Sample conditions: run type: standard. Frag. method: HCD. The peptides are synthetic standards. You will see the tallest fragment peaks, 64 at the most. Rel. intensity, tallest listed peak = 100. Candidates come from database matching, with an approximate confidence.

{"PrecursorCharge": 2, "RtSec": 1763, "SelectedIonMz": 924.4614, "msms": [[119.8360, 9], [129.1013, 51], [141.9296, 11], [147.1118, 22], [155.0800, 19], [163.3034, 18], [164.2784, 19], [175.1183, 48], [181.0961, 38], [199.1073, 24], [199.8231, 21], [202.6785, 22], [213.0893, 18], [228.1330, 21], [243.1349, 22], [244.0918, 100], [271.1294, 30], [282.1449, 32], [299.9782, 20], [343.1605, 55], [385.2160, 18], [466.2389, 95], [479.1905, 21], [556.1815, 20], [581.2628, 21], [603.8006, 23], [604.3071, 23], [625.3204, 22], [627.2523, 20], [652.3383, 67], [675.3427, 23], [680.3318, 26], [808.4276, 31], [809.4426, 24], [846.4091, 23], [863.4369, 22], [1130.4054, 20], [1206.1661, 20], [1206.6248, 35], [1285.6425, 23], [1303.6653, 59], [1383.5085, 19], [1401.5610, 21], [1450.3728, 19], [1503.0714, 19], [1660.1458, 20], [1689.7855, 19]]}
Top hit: SSAPTTPPSVDKVDGFSR
P(correct): 90%
Modified residues: none
Precursor neutral mass: 1846.908 Da
Annotated peaks: 466.2389 is y4, 652.3383 is y12++, 1303.6653 is y12, 343.1605 is b4, 175.1183 is y1, 1206.6248 is y11, 282.1449 is int. PPS, 808.4276 is y7, 680.3318 is y6, 604.3071 is y11++ M+1, 603.8006 is y11++, 1285.6425 is y12-H2O, 625.3204 is b13-H2O++, 581.2628 is y5